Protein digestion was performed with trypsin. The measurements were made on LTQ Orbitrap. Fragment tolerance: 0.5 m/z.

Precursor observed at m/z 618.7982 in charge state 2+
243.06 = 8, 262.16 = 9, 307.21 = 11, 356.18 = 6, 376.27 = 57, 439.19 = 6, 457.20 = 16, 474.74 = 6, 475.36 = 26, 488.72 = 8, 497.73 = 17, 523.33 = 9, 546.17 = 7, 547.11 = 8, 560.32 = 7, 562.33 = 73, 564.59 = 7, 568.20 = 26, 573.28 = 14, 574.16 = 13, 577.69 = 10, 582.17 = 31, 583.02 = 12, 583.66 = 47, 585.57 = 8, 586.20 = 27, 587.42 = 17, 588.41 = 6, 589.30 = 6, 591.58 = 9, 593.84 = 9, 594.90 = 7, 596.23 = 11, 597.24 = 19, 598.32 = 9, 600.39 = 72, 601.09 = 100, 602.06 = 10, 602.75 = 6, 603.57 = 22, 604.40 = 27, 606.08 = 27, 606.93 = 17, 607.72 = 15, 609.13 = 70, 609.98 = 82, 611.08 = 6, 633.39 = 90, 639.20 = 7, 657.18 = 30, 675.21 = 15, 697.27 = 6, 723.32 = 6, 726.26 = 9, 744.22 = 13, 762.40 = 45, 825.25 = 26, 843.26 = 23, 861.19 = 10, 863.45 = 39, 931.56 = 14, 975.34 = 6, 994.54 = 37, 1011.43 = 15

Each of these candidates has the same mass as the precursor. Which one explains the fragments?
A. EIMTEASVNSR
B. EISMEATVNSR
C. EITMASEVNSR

A, sequence EIMTEASVNSR. Count of matched b and y ions: 14 for A, 9 for B and 12 for C.

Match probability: 99%
Assignments: 243.06: b2, 262.16: y2, 356.18: b3-H2O, 376.27: y3, 457.20: b4-H2O, 475.36: y4 or b4, 497.73: y9++, 562.33: y5, 604.40: b5, 609.98: prec-H2O++, 633.39: y6, 762.40: y7, 863.45: y8, 994.54: y9